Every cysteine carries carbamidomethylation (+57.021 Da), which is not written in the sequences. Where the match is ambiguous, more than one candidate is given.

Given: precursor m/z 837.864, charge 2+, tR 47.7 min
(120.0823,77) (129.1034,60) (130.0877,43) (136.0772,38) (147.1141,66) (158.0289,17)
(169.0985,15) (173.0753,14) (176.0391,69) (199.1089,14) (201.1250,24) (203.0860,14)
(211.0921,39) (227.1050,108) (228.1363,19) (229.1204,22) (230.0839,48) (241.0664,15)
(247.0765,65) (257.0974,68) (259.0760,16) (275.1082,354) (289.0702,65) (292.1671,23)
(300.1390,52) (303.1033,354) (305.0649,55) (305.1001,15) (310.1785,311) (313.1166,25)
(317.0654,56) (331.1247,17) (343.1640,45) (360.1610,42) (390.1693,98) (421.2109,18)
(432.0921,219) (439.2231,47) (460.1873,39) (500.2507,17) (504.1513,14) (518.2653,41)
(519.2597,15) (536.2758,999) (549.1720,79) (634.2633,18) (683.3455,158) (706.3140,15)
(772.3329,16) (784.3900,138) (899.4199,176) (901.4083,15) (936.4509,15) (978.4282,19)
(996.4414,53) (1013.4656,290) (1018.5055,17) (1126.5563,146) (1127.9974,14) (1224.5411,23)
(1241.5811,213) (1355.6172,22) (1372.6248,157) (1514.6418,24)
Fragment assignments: 147.1141 is y1, 310.1785 is y2, 439.2231 is y3, 536.2758 is y4, 683.3455 is y5, 784.3900 is y6, 899.4199 is y7, 1013.4656 is y8, 1126.5563 is y9, 1241.5811 is y10, 1372.6248 is y11, 129.1034 is y1-H2O, 130.0877 is y1-NH3, 292.1671 is y2-H2O, 421.2109 is y3-H2O, 518.2653 is y4-H2O, 996.4414 is y8-NH3, 1224.5411 is y10-NH3, 1514.6418 is y12-H2O, 199.1089 is internal PE-CO, 201.1250 is internal DL-CO, 227.1050 is internal PE, 228.1363 is internal LN, 229.1204 is internal DL, 247.0765 is internal MD, 313.1166 is internal NDT-H2O, 331.1247 is internal NDT, 343.1640 is internal DLN, 360.1610 is internal MDL, 390.1693 is internal PEY, 120.0823 is Imm-F, 136.0772 is Imm-Y
Best candidate: (+43.01)-VCMDLNDTFPEYK
Chance of being right: 99%
Molecular formula: C72H107N17O25S2
Calculated mass: 1673.7065 Da
Protein's organism: Homo sapiens
Neutral mass: 1673.713 Da

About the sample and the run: The sample derives from Homo sapiens. The protein sample was treated with trypsin for digestion. The fragmentation method was HCD.